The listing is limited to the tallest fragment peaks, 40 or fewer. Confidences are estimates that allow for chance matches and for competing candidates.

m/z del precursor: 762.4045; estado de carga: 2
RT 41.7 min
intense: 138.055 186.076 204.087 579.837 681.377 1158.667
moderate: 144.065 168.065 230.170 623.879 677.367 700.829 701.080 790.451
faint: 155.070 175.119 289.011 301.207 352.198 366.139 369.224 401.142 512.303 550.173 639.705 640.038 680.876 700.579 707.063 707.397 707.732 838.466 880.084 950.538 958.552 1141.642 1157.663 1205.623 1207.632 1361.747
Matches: no confident match
Precursor neutral mass: 1522.794 Da

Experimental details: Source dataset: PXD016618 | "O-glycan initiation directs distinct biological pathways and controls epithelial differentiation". Organism: Homo sapiens. Peptides were produced with trypsin as the protease.